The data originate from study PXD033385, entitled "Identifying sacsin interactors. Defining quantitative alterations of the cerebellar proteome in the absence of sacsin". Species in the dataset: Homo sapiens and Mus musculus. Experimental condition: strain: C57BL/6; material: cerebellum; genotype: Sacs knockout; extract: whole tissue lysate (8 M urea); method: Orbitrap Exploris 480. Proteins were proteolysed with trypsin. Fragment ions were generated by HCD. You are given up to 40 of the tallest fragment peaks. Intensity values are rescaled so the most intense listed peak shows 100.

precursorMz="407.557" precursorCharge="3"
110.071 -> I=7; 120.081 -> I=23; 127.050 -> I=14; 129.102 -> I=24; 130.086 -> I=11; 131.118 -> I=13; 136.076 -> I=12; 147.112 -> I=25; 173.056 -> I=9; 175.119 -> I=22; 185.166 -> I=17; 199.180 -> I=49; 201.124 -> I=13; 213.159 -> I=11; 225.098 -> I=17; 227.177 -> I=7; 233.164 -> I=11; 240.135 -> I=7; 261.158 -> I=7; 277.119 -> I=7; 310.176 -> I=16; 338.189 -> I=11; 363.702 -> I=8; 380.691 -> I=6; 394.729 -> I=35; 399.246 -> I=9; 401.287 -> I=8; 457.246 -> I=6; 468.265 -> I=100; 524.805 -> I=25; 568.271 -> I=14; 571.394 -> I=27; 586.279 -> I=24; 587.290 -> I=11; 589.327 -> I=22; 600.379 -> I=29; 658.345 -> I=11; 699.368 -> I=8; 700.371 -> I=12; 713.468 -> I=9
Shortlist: {"GDIFLVRGGMR": 0.99}
Elemental formula: C53H89N17O14S; Monoisotopic mass: 1219.6496 Da; Matched intensity: 34%; Cleavages seen: 5 of 10; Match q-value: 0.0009; Protein match: Transitional endoplasmic reticulum ATPase (VCP, P55072); Residues: 149-159; Measured neutral mass: 1219.649 Da
Peak assignments:
mz,ion
120.081,imm F
173.056,b2
175.119,y1
338.189,y6++
394.729,y7++
468.265,y8++
524.805,y9++
658.345,y6-NH3